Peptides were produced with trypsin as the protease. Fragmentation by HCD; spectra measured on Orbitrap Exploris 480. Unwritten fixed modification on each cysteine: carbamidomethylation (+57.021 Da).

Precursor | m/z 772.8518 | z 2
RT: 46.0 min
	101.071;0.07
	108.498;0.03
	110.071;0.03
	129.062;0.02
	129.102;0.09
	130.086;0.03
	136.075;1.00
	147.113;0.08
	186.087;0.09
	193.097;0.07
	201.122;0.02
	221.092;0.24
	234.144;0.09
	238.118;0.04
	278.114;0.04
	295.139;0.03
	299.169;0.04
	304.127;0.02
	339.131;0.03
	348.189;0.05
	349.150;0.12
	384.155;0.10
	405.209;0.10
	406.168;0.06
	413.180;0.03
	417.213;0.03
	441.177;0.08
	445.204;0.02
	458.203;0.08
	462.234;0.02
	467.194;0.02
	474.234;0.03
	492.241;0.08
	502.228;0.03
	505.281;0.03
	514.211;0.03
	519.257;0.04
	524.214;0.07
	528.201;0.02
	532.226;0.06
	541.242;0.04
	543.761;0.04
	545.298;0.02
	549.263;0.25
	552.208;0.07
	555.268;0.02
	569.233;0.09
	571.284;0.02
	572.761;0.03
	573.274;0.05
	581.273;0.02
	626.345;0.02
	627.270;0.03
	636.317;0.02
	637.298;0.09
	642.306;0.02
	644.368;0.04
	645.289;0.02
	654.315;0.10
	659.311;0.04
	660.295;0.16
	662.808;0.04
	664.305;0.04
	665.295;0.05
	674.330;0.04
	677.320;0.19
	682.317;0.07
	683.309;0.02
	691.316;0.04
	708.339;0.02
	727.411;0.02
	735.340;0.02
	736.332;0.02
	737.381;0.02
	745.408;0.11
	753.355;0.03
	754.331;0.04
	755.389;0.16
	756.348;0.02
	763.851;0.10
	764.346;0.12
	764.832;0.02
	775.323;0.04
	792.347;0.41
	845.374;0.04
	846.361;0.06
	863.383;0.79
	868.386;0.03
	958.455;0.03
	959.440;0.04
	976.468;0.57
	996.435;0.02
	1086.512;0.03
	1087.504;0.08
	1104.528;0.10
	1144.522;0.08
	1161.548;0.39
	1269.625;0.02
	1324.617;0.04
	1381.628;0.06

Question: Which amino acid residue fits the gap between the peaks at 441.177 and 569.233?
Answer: The gap comes to 128.056. The residue that fits is glutamine (Q), residue mass 128.059.

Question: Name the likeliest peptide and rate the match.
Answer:
1. YGYGQLADQGSGNSK (confident, 99%)

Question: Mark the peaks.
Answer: 101.071 -> imm Q | 129.102 -> y1-H2O | 130.086 -> y1-NH3 | 136.075 -> imm Y | 147.113 -> y1 | 186.087 -> internal GQ | 193.097 -> a2 | 221.092 -> b2 | 234.144 -> y2 | 278.114 -> internal GYG | 299.169 -> internal GQL | 348.189 -> y3 | 349.150 -> internal YGQ | 384.155 -> b3 | 405.209 -> y4 | 413.180 -> a4 | 441.177 -> b4 | 462.234 -> internal YGQL | 474.234 -> y5-H2O | 492.241 -> y5 | 541.242 -> a5 | 543.761 -> y11-H2O++ | 549.263 -> y6 | 552.208 -> b5-NH3 | 569.233 -> b5 | 572.761 -> y12-NH3++ | 581.273 -> y12++ | 659.311 -> y7-H2O | 660.295 -> y7-NH3 | 662.808 -> y13++ | 664.305 -> b6-H2O | 665.295 -> b6-NH3 | 677.320 -> y7 | 682.317 -> b6 | 691.316 -> y14++ | 735.340 -> b7-H2O | 736.332 -> b7-NH3 | 753.355 -> b7 | 763.851 -> parent-H2O++ | 764.346 -> parent-H2O++ M+1 | 775.323 -> y8-NH3 | 792.347 -> y8 | 845.374 -> y9-H2O | 846.361 -> y9-NH3 | 863.383 -> y9 | 868.386 -> b8 | 958.455 -> y10-H2O | 959.440 -> y10-NH3 | 976.468 -> y10 | 996.435 -> b9 | 1086.512 -> y11-H2O | 1087.504 -> y11-NH3 | 1104.528 -> y11 | 1144.522 -> y12-NH3 | 1161.548 -> y12 | 1324.617 -> y13 | 1381.628 -> y14

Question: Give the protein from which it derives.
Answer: Outer membrane protein (DWZ95_20570, A0A415A8E5, Bacteroides intestinalis), residues 33 to 47; number of other genes with the same peptide: 3.